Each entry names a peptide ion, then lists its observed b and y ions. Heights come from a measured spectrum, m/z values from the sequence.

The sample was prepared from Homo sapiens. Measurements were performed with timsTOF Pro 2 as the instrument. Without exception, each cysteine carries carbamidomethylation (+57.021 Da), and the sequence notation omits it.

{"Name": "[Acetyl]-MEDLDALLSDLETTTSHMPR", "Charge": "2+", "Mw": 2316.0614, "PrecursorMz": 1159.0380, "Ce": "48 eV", "msms": [[1487.716, 100, "y13+"], [272.172, 64, "y2+"], [728.351, 64, "y6+"], [829.398, 49, "y7+"], [403.212, 43, "y3+"], [1488.677, 35, "b13+"], [418.128, 31, "b3+"], [930.446, 28, "y8+"], [531.212, 27, "b4+"], [1374.632, 24, "y12+"], [717.276, 15, "b6+"], [627.303, 11, "y5+"], [830.360, 11, "b7+"], [943.444, 11, "b8+"]]}

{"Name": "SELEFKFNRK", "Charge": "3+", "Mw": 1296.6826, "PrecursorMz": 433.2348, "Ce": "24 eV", "msms": [[484.769, 100, "y7++"], [541.311, 85, "y8++"], [564.325, 62, "y4+"], [839.489, 61, "y6+"], [420.248, 50, "y6++"], [605.833, 48, "y9++"], [417.257, 44, "y3+"], [459.209, 24, "b4+"], [692.420, 24, "y5+"], [968.531, 19, "y7+"], [346.714, 12, "y5++"]]}

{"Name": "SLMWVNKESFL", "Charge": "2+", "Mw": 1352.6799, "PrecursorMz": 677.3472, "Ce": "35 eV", "msms": [[737.383, 100, "y6+"], [617.312, 72, "b5+"], [495.245, 66, "y4+"], [1075.524, 37, "b9+"], [836.451, 36, "y7+"], [1022.531, 35, "y8+"], [279.170, 33, "y2+"], [623.340, 31, "y5+"], [332.164, 28, "b3+"], [518.243, 26, "b4+"], [1153.571, 15, "y9+"], [731.354, 12, "b6+"]]}

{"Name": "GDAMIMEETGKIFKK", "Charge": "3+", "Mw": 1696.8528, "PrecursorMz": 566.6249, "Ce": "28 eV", "msms": [[605.829, 100, "y10++"], [662.371, 85, "y11++"], [540.308, 72, "y9++"], [411.266, 35, "y7++"], [535.360, 32, "y4+"], [950.567, 30, "y8+"], [375.133, 27, "b4+"], [720.477, 27, "y6+"], [727.891, 27, "y12++"], [244.093, 25, "b3+"], [1210.650, 24, "y10+"], [821.524, 23, "y7+"], [275.208, 16, "y2+"], [422.276, 16, "y3+"], [475.787, 12, "y8++"], [763.409, 6, "y13++"], [820.923, 6, "y14++"], [1079.609, 6, "y9+"]]}

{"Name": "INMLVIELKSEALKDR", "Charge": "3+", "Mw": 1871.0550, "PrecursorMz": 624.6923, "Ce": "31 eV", "msms": [[594.833, 100, "y10++"], [530.311, 97, "y9++"], [359.175, 77, "b3+"], [818.437, 68, "y7+"], [472.259, 47, "b4+"], [651.375, 41, "y11++"], [228.134, 40, "b2+"], [700.909, 40, "y12++"], [822.971, 39, "y14++"], [757.451, 38, "y13++"], [1188.658, 34, "y10+"], [1301.742, 28, "y11+"], [731.405, 28, "y6+"], [946.532, 22, "y8+"], [879.993, 17, "y15++"], [473.769, 11, "y8++"], [1059.616, 10, "y9+"]]}

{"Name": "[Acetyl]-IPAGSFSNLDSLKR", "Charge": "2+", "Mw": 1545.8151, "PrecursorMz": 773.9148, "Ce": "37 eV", "msms": [[932.516, 100, "y8+"], [618.357, 84, "y5+"], [324.192, 69, "b3+"], [702.346, 45, "b7+"], [503.330, 40, "y4+"], [929.473, 36, "b9+"], [1079.584, 31, "y9+"], [731.441, 15, "y6+"]]}

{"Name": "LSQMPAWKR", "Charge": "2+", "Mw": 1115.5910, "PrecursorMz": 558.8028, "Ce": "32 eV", "msms": [[657.383, 100, "y5+"], [814.392, 25, "b7+"], [916.482, 18, "y7+"], [788.424, 16, "y6+"], [329.182, 14, "b3+"], [489.293, 13, "y3+"], [460.222, 11, "b4+"], [1003.514, 8, "y8+"], [628.312, 3, "b6+"], [560.330, 3, "y4+"]]}

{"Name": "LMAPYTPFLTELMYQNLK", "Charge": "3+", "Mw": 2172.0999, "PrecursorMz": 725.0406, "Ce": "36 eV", "msms": [[502.298, 100, "y4+"], [665.362, 99, "y5+"], [374.240, 70, "y3+"], [909.486, 63, "y7+"], [333.184, 61, "y5++"], [245.132, 56, "b2+"], [570.292, 46, "y9++"], [1264.628, 46, "b11+"], [774.385, 41, "b7+"], [796.402, 39, "y6+"], [316.169, 38, "b3+"], [576.285, 38, "b5+"], [921.454, 38, "b8+"], [1399.729, 32, "y11+"], [677.333, 32, "b6+"], [1034.538, 32, "b9+"], [260.197, 25, "y2+"], [799.418, 20, "y13++"], [1139.577, 18, "y9+"], [1038.529, 18, "y8+"], [1508.753, 18, "b13+"], [1496.782, 11, "y12+"], [455.247, 9, "y7++"], [929.476, 9, "y15++"], [1252.661, 9, "y10+"]]}

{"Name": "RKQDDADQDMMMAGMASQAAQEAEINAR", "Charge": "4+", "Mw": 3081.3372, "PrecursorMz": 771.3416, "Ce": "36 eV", "msms": [[360.199, 100, "y3+"], [473.283, 84, "y4+"], [802.405, 82, "y7+"], [602.257, 65, "b10++"], [768.816, 58, "b13++"], [673.363, 55, "y6+"], [536.736, 50, "b9++"], [797.326, 50, "b14++"], [941.881, 46, "b17++"], [602.326, 43, "y5+"], [246.156, 38, "y2+"], [337.185, 37, "y6++"], [1140.977, 37, "b21++"], [930.464, 37, "y8+"], [479.223, 33, "b8++"], [643.316, 32, "b5+"], [1072.465, 30, "b9+"], [733.297, 29, "b12++"], [528.289, 27, "b4+"], [1001.501, 27, "y9+"], [465.736, 26, "y8++"], [898.365, 26, "b16++"], [1041.429, 26, "b19++"], [862.847, 24, "b15++"], [1287.629, 24, "y12+"], [1072.538, 23, "y10+"], [1203.506, 23, "b10+"], [667.777, 22, "b11++"], [1536.624, 21, "b13+"], [415.194, 20, "b7++"], [714.353, 17, "b6+"], [1076.948, 16, "b20++"], [745.357, 15, "y14++"], [1200.597, 15, "y11+"], [413.262, 13, "b3+"], [773.868, 13, "y15++"], [957.438, 12, "b8+"], [1005.947, 7, "y19++"], [1334.546, 7, "b11+"], [1358.666, 7, "y13+"], [207.135, 6, "b3++"], [536.773, 6, "y10++"], [1005.910, 6, "b18++"]]}

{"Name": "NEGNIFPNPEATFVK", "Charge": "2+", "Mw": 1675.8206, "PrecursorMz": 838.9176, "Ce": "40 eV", "msms": [[1002.525, 100, "y9+"], [528.241, 40, "b5+"], [415.157, 31, "b4+"], [494.297, 30, "y4+"], [244.093, 28, "b2+"], [1262.678, 25, "y11+"], [1284.585, 23, "b12+"], [1149.594, 22, "y10+"], [905.473, 22, "y8+"], [301.114, 14, "b3+"], [565.334, 12, "y5+"], [675.310, 11, "b6+"], [1376.721, 10, "y12+"], [791.430, 5, "y7+"], [1433.742, 4, "y13+"]]}

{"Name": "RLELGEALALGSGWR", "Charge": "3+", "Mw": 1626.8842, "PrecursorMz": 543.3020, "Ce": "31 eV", "msms": [[698.383, 100, "b6+"], [505.252, 90, "y4+"], [349.695, 63, "b6++"], [562.273, 50, "y5+"], [769.420, 44, "b7+"], [859.478, 34, "y8+"], [569.341, 33, "b5+"], [399.235, 28, "b3+"], [953.541, 25, "b9+"], [746.394, 23, "y7+"], [882.504, 23, "b8+"], [675.357, 9, "y6+"]]}

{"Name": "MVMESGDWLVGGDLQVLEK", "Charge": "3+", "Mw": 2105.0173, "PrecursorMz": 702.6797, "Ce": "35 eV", "msms": [[276.155, 100, "y2+"], [958.520, 84, "y9+"], [488.308, 73, "y4+"], [529.298, 48, "y10++"], [389.239, 47, "y3+"], [616.366, 45, "y5+"], [936.359, 44, "b8+"], [1049.443, 43, "b9+"], [1057.589, 41, "y10+"], [729.451, 27, "y6+"], [736.393, 23, "y13++"], [750.280, 22, "b7+"], [901.499, 20, "y8+"]]}

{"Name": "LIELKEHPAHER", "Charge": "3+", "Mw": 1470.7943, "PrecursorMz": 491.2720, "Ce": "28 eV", "msms": [[609.310, 100, "y5+"], [502.257, 55, "y8++"], [679.862, 54, "y11++"], [623.320, 53, "y10++"], [373.688, 50, "y6++"], [558.799, 44, "y9++"], [305.159, 36, "y5++"], [512.258, 36, "y4+"], [441.220, 33, "y3+"], [356.218, 31, "b3+"], [746.369, 29, "y6+"], [469.302, 27, "b4+"], [438.210, 24, "y7++"], [649.349, 20, "b11++"], [875.412, 19, "y7+"], [863.499, 15, "b7+"], [1003.507, 12, "y8+"]]}